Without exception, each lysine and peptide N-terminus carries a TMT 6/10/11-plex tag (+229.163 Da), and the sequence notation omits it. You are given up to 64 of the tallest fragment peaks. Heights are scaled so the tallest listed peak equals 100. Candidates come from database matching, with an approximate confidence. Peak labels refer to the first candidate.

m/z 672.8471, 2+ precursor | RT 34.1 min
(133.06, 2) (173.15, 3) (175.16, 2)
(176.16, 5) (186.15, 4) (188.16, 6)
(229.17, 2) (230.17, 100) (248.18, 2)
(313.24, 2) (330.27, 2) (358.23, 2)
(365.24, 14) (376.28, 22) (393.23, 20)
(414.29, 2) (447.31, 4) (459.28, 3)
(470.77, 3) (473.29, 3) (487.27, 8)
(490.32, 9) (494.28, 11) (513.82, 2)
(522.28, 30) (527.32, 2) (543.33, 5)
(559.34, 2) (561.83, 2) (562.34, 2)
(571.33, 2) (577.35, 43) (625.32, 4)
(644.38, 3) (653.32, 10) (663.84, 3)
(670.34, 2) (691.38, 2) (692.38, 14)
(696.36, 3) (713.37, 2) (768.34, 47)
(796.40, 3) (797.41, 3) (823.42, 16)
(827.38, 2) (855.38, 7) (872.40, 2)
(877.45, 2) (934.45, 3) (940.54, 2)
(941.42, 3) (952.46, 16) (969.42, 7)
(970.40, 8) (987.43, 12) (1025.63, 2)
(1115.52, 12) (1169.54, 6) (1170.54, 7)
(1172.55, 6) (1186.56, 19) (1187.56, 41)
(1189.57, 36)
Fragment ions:
| m/z | ion |
|---|---|
| 376.28 | y1 |
| 490.32 | y2 |
| 577.35 | y3 |
| 692.38 | y4 |
| 823.42 | y5 |
| 952.46 | y6 |
| 393.23 | b1 |
| 522.28 | b2 |
| 653.32 | b3 |
| 768.34 | b4 |
| 855.38 | b5 |
| 969.42 | b6 |
| 473.29 | y2-NH3 |
| 559.34 | y3-H2O |
| 934.45 | y6-H2O |
| 365.24 | a1 |
| 494.28 | a2 |
| 625.32 | a3 |
| 827.38 | a5 |
| 941.42 | a6 |
| 663.84 | p-H2O 2+ |
| 230.17 | tag ion |
Plausible peptides:
- YEMDSNK, high, 99%
Mass error: -0.0 ppm | Share of listed intensity explained: 62% | Bonds covered: 6 of 6 | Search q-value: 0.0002 | Source protein: Dynein heavy chain, cytoplasmic (Dhc64C, P37276) | Residues: 1973-1979

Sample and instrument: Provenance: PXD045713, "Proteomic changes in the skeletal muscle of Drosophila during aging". This one is from Drosophila melanogaster. Sample conditions: run type: fraction series; strain: w1118; material: thorax (skeletal muscle), male; mixed conditions: age 1 week and 8 weeks; fraction: 9. Proteins were subjected to digestion with trypsin. Tandem mass spectra were obtained on Orbitrap Fusion by means of HCD fragmentation.